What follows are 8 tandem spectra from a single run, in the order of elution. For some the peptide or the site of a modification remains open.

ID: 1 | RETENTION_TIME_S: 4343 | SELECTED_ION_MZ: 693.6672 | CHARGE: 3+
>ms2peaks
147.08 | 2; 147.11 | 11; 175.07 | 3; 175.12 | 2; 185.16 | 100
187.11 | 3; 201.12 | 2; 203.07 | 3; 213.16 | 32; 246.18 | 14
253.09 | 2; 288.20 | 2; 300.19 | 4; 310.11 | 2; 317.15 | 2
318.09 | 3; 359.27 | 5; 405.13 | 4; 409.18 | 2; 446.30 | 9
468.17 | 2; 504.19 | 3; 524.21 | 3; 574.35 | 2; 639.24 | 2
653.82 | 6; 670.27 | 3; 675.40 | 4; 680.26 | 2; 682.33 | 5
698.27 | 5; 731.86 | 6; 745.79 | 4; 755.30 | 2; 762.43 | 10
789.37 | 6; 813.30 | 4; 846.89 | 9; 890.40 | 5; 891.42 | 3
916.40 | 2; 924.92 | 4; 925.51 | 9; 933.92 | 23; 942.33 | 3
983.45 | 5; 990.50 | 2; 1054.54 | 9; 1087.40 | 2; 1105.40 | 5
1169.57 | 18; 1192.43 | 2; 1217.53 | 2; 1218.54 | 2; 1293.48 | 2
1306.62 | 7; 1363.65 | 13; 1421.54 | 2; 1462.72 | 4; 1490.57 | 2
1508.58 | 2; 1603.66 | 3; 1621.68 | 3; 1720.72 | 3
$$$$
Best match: IVSSN(deam)DVGHDEYSTQSLVK, almost certain, 99%
Monoisotopic mass: 2077.9804 Da
Neutral mass: 2077.980 Da
Explained peaks: {"185.16": "a2", "213.16": "b2", "933.92": "y17^2+", "1169.57": "y10", "246.18": "y2", "1363.65": "y12", "147.11": "y1", "762.43": "y7", "1054.54": "y9", "846.89": "y15^2+", "446.30": "y4", "1306.62": "y11", "653.82": "y11^2+", "789.37": "y14^2+", "731.86": "y13^2+", "682.33": "y12^2+", "983.45": "y18^2+", "890.40": "y16^2+", "359.27": "y3", "675.40": "y6", "405.13": "internal SSN(deam)D", "1462.72": "y13", "924.92": "y17-H2O^2+", "300.19": "b3", "318.09": "internal SN(deam)D", "203.07": "internal SN(deam)", "1720.72": "b16", "187.11": "internal VS", "175.07": "internal SS", "409.18": "internal DVGH", "574.35": "y5", "147.08": "internal SS-CO", "317.15": "internal STQ", "201.12": "internal SL", "310.11": "internal GHD", "253.09": "internal HD"}

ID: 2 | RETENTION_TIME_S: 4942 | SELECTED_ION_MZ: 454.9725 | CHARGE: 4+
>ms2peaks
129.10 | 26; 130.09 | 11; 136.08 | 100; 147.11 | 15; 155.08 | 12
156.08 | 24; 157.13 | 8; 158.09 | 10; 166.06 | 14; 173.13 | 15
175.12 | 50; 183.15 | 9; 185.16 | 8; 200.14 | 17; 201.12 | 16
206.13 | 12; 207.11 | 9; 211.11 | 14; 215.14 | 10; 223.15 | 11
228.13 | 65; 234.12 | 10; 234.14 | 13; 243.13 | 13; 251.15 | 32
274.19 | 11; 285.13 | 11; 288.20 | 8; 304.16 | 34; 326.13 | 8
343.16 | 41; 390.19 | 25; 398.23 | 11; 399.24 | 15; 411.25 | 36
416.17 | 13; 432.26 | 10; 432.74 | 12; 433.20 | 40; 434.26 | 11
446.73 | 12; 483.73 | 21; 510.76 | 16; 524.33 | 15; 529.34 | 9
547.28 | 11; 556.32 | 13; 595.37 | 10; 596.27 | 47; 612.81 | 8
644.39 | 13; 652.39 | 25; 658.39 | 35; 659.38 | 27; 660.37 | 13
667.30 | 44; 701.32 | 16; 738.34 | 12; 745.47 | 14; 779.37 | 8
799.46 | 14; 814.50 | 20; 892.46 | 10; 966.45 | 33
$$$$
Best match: (ac)-KHEAIETDIAAYEER, less likely, 30%; alternatively other, more likely than not, 70%
Neutral mass: 1815.861 Da
Explained peaks: {"136.08": "immonium Y", "175.12": "y1", "596.27": "y4", "667.30": "y5", "433.20": "y3", "304.16": "y2", "966.45": "b8", "483.73": "b8^2+", "416.17": "y3-NH3", "738.34": "y6", "158.09": "y1-NH3"}

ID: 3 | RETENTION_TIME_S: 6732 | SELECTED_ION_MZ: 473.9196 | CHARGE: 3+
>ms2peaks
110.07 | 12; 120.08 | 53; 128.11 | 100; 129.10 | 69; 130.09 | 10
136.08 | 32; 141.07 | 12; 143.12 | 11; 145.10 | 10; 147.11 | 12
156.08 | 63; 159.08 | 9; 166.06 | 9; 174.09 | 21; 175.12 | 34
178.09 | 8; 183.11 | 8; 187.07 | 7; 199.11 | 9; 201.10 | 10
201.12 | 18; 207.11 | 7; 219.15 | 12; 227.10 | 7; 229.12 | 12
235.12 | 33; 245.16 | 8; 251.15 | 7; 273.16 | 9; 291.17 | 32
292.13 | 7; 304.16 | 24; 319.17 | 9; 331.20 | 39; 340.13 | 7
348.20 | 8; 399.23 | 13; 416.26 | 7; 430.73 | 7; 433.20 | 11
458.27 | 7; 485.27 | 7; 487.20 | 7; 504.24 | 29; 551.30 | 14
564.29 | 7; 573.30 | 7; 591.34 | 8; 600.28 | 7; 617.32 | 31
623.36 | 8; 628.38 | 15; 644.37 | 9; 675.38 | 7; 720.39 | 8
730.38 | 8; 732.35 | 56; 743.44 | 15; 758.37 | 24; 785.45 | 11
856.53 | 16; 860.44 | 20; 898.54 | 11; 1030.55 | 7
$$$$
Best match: (ac)-LYAGLKDLAEER, more likely than not, 80%; alternatively other, less likely, 20%
Neutral mass: 1418.737 Da
Explained peaks: {"128.11": "a1", "732.35": "y6", "175.12": "y1", "291.17": "a2", "136.08": "immonium Y", "617.32": "y5", "504.24": "y4", "304.16": "y2", "860.44": "y7", "551.30": "y10^2+", "433.20": "y3", "319.17": "b2", "1030.55": "y9", "430.73": "y7^2+", "485.27": "b9-H2O^2+", "292.13": "internal YAG"}

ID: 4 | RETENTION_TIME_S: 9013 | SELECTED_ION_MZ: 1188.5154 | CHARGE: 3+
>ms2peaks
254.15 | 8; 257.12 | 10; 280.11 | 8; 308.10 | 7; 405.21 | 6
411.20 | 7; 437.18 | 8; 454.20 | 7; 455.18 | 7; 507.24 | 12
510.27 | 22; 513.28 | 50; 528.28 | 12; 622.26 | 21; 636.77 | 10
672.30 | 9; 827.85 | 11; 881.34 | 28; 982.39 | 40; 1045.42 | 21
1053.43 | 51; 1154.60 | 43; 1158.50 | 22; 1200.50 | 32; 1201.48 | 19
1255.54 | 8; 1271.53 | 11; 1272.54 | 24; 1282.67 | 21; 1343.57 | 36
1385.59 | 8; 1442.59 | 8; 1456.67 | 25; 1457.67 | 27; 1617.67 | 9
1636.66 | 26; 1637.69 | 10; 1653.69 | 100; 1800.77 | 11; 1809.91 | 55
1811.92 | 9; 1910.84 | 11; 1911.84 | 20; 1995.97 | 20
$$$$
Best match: (ac)-QTFTGHESDINAIC(cam)FFPNGNAFATGSDDATC(cam)R, highly likely, 85%; alternatively other, less likely, 15%
Monoisotopic mass: 3562.5154 Da
Neutral mass: 3562.524 Da
Explained peaks: {"1653.69": "y16", "1053.43": "y10", "982.39": "y9", "1343.57": "b12", "1200.50": "y11", "881.34": "y8", "1457.67": "b13 iso1", "1636.66": "y16-NH3", "1456.67": "b13", "1272.54": "b11", "1158.50": "b10", "1045.42": "b9", "622.26": "y5", "1911.84": "b16 iso1", "507.24": "y4", "1800.77": "y17", "1910.84": "b16", "1271.53": "y12", "636.77": "b11^2+", "1637.69": "y30-H2O^2+", "672.30": "b12^2+", "1255.54": "b11-NH3", "1442.59": "y14", "1385.59": "y13", "454.20": "internal PNGNA"}

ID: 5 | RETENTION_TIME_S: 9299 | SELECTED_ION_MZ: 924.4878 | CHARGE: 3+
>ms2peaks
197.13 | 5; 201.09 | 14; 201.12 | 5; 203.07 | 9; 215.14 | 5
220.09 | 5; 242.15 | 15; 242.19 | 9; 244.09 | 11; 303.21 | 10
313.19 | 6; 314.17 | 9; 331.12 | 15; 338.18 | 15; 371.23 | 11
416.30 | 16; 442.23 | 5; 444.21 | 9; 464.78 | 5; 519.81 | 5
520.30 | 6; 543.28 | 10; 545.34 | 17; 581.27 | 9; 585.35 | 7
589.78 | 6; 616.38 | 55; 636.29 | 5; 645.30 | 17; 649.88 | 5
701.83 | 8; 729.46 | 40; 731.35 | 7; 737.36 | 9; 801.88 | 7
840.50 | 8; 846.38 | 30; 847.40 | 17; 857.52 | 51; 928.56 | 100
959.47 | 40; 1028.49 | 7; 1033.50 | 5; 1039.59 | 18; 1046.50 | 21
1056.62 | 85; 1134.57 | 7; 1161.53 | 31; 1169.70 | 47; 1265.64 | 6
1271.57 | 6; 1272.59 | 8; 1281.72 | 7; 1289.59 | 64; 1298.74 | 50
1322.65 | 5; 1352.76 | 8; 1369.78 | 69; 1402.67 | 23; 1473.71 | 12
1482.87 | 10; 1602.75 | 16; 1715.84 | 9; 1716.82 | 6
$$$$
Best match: unidentified
Neutral mass: 2770.442 Da

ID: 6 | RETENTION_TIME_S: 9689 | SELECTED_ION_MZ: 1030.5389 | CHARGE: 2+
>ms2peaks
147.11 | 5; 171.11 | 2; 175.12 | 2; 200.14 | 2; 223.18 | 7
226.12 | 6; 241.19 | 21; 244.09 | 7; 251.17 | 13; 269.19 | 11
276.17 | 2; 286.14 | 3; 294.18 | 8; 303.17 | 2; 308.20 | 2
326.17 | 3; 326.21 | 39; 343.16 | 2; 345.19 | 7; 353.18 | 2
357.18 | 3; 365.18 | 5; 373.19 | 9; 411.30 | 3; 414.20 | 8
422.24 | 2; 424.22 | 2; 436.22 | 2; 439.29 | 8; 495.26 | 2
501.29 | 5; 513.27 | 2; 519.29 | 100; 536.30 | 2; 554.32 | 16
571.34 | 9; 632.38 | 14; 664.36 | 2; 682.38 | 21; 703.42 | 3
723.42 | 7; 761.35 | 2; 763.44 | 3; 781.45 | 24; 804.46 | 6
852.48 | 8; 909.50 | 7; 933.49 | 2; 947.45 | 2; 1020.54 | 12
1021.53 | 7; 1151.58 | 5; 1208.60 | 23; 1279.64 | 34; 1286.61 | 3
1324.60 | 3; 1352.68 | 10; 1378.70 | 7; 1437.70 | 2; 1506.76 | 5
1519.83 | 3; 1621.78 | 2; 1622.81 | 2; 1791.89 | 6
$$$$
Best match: (ac)-IIGLDQVAGMSETALPGAFK, highly likely, 90%
Monoisotopic mass: 2059.0660 Da
Neutral mass: 2059.063 Da
Explained peaks: {"519.29": "y5", "326.21": "b3", "1279.64": "y13", "781.45": "b7", "1208.60": "y12", "682.38": "b6", "241.19": "a2", "554.32": "b5", "632.38": "y6", "251.17": "b2-H2O", "1020.54": "y10", "269.19": "b2", "373.19": "internal PGAF", "414.20": "internal GLDQ", "439.29": "b4", "852.48": "b8", "294.18": "y2", "1378.70": "y14", "244.09": "internal DQ", "909.50": "b9", "1021.53": "parent-H2O^2+", "804.46": "y8", "1791.89": "y18", "226.12": "internal PGA", "1151.58": "y11", "147.11": "y1", "1506.76": "y15", "703.42": "y7", "357.18": "internal LDQ", "763.44": "b7-H2O", "286.14": "internal GLD", "411.30": "a4", "536.30": "b5-H2O", "276.17": "y2-H2O", "171.11": "internal IG", "308.20": "b3-H2O", "1621.78": "y16", "664.36": "b6-H2O", "422.24": "y4", "343.16": "internal DQV", "933.49": "y9"}

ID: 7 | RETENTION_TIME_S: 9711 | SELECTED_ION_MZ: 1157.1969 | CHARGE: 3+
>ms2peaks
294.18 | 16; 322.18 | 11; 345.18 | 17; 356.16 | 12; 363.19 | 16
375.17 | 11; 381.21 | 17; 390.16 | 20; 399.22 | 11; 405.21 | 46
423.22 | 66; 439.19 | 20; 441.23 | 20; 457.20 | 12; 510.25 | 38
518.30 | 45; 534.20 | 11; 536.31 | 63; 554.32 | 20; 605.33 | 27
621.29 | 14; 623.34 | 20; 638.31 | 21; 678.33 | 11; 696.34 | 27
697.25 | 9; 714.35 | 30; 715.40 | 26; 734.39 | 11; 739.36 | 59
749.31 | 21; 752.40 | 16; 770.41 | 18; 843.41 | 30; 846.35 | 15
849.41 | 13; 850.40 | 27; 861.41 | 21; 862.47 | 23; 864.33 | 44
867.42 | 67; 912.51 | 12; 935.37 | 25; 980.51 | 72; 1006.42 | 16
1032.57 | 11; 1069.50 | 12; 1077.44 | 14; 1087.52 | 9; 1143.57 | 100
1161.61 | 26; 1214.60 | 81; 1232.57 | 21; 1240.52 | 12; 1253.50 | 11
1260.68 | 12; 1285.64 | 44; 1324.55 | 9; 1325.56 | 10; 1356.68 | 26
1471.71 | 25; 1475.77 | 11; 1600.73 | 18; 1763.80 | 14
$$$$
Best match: (ac)-SPLTIC(cam)FPEYPGSNTYEDAAAYIQTQFESK, more likely than not, 80%; alternatively other, less likely, 20%
Neutral mass: 3468.569 Da
Explained peaks: {"1143.57": "y9", "1214.60": "y10", "980.51": "y8", "867.42": "y7", "423.22": "b4-H2O", "536.31": "b5-H2O", "739.36": "y6", "405.21": "internal YIQ", "1285.64": "y11", "510.25": "y4", "843.41": "b7-H2O", "714.35": "b6", "850.40": "y7-NH3", "696.34": "b6-H2O", "1356.68": "y12", "1471.71": "y13", "638.31": "y5", "1232.57": "b10-H2O", "861.41": "b7", "441.23": "b4", "554.32": "b5", "390.16": "internal PEY", "1600.73": "y14", "345.18": "y3-H2O", "363.19": "y3", "1763.80": "y15", "621.29": "y5-NH3", "849.41": "y7-H2O", "457.20": "internal PGSNT", "356.16": "internal PGSN", "1069.50": "b9-H2O", "534.20": "internal C(cam)FPE", "375.17": "internal TIC(cam)", "322.18": "b3-H2O", "1087.52": "b9"}

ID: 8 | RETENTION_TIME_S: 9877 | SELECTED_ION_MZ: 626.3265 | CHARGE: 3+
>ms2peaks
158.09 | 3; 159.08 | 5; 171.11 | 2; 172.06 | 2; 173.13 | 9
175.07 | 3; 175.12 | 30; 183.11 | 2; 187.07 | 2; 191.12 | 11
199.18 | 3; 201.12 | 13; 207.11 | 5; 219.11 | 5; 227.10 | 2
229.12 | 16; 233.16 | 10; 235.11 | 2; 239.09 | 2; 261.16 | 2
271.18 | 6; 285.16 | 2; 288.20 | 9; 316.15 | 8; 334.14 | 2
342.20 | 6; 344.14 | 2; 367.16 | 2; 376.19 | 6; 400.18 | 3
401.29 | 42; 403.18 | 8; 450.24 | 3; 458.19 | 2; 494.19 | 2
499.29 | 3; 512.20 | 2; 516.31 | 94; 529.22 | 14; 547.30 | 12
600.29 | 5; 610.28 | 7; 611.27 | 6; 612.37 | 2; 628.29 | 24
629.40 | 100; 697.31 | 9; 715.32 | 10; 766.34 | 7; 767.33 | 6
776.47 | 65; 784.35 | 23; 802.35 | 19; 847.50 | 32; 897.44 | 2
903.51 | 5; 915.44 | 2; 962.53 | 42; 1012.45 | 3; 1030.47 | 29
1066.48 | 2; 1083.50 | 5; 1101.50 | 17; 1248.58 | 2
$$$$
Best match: (ac)-KNDEVSSLDAFLDLIR, highly likely, 90%
Monoisotopic mass: 1875.9578 Da
Neutral mass: 1875.958 Da
Explained peaks: {"629.40": "y5", "516.31": "y4", "776.47": "y6", "962.53": "y8", "401.29": "y3", "847.50": "y7", "175.12": "y1", "1030.47": "b9", "628.29": "b5", "784.35": "b7-H2O", "802.35": "b7", "1101.50": "b10", "229.12": "internal EV", "529.22": "b4", "201.12": "internal SL", "191.12": "internal AF-CO", "715.32": "b6", "233.16": "internal FL-CO", "173.13": "internal SL-CO", "288.20": "y2", "697.31": "b6-H2O", "403.18": "internal EVSS", "316.15": "internal EVS", "610.28": "b5-H2O", "271.18": "y2-NH3", "611.27": "b5-NH3", "342.20": "internal LDL", "376.19": "internal FLD", "159.08": "internal DA-CO", "600.29": "a5", "1083.50": "b10-H2O", "219.11": "internal AF", "1012.45": "b9-H2O", "499.29": "y4-NH3", "400.18": "b3", "175.07": "internal SS", "158.09": "y1-NH3", "897.44": "b8-H2O", "171.11": "b1", "1248.58": "b11", "261.16": "internal FL", "344.14": "internal DEV", "915.44": "b8", "187.07": "internal DA", "285.16": "b2", "612.37": "y5-NH3", "458.19": "internal NDEV", "183.11": "internal SL-H2O", "334.14": "internal DAF"}

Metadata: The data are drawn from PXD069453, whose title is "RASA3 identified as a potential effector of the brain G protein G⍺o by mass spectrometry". This one is from Mus musculus. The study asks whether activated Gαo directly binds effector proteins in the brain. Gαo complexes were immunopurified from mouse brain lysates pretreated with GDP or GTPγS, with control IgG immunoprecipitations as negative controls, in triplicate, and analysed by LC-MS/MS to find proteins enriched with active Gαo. Experimental condition: material: whole brain lysate immunoprecipitate; treatment: anti-Gαo IP, GDP; dose: 100 µM nucleotide; extract: gel plug in-gel tryptic digest. Proteolysis: trypsin. Mass spectrometer used: Q Exactive Plus.